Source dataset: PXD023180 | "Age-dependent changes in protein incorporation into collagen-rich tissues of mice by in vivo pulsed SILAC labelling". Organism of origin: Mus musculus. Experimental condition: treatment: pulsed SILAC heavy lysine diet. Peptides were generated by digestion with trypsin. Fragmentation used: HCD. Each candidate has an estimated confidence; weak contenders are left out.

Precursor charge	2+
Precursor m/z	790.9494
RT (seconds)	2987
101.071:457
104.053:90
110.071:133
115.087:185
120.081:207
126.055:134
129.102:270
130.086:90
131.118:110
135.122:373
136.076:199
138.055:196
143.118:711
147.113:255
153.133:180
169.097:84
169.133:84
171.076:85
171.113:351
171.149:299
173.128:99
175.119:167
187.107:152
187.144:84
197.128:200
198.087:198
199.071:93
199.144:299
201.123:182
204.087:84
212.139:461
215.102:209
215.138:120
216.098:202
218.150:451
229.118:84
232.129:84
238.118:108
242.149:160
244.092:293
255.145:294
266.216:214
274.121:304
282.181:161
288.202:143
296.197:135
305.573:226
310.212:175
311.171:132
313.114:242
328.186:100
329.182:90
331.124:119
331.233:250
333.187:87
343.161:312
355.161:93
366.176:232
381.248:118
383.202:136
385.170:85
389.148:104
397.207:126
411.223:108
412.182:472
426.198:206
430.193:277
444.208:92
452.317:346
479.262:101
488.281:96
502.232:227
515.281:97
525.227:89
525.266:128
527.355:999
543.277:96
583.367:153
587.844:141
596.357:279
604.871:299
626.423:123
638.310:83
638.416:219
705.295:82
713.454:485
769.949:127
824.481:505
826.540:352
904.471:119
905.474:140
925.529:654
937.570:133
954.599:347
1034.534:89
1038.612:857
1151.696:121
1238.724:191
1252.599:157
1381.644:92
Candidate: VDQSILTGESVSVIK[+6.0201]
Est. probability: 99%
Modified residues: a heavy SILAC label on K15
Elemental formula: C62[13C]6H119N17O25
Precursor error: +4.9 ppm
Matched intensity: 31%
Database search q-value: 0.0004
Stretches of unproven order: V1-D2, G8-E9, S10-V11, S12-V13
Ions assigned: imm Q at 101.071 | y(1)-H2O at 135.122 | y(1) at 153.133 | a(2) at 187.107 | b(2) at 215.102 | y(2) at 266.216 | internal-QSI-H2O at 311.171 | internal-DQS-H2O at 313.114 | internal-QSI at 329.182 | internal-DQS at 331.124 | b(3) at 343.161 | b(4)-H2O at 412.182 | b(4) at 430.193 | internal-DQSI at 444.208 | y(4) at 452.317 | a(5) at 515.281 | b(5)-H2O at 525.266 | b(5) at 543.277 | y(6) at 638.416 | y(8) at 824.481 | y(9) at 925.529 | y(10) at 1038.612 | y(11) at 1151.696 | y(12) at 1238.724